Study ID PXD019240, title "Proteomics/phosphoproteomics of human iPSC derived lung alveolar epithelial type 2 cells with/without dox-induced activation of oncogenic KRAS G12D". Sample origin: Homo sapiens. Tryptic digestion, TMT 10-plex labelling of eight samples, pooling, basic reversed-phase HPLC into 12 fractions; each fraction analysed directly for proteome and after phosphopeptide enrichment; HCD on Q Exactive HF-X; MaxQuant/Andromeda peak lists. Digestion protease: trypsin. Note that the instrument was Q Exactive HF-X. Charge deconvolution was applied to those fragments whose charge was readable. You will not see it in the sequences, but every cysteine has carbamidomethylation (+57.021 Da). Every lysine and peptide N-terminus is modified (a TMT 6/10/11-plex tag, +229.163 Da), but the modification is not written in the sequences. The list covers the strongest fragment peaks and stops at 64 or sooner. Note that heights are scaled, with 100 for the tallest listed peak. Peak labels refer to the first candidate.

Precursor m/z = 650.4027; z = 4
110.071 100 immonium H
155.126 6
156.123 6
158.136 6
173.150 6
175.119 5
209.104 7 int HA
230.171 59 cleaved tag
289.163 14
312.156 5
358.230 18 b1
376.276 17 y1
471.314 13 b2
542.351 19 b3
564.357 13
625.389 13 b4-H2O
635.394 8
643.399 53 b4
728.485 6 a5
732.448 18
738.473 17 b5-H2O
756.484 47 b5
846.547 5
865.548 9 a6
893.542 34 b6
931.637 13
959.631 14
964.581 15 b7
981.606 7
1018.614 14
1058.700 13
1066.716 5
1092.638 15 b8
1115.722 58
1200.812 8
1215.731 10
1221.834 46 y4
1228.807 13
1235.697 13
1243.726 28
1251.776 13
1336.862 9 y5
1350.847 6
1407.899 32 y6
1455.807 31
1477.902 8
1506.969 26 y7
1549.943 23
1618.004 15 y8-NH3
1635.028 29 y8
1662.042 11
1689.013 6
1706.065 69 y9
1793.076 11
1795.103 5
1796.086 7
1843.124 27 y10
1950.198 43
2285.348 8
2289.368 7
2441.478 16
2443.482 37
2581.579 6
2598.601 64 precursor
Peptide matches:
- QIATLHAQVADMKKK, 99%
Modified residues: only the fixed ones; Chemical formula: C105[13C]16H208N26[15N]4O29S; Matched intensity: 59%; Protein: Myosin-9 (MYH9, P35579); Species: Homo sapiens; Observed mass: 2597.582 Da